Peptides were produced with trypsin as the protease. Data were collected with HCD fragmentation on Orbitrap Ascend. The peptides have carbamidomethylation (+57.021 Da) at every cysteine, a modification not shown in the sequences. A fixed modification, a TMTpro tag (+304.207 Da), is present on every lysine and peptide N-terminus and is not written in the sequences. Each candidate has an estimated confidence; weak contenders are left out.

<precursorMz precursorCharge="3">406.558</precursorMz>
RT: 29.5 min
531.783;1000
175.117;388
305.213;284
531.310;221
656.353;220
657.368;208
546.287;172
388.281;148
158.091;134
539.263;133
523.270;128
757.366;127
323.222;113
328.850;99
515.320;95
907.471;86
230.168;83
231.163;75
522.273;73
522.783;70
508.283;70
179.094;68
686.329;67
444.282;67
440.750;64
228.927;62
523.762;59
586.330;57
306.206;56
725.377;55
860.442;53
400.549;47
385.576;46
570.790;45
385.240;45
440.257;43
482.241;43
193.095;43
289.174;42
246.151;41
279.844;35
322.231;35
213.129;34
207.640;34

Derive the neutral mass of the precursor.
With 1.00728 as the proton mass, (m/z − 1.00728) × 3 = 1216.652 Da.

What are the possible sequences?
RAFGSGYR, confident, 99%

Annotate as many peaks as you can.
y1 at 175.117 | y1-NH3 at 158.091 | y5 at 539.263 | y7 at 757.366 | b2-NH3 at 515.320 | b1^2 at 231.163 | b7^2 at 522.273 | y6 at 686.329 | b6^2 at 440.750 | y4 at 482.241

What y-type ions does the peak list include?
y1, y4, y5, y6 and y7.

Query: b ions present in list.
b1, b6 and b7.

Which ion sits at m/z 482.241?
m/z 482.241 represents y4, namely the last 4 residues (SGYR), charge 1+.

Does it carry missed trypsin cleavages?
Yes; the enzyme missed 1, after R1.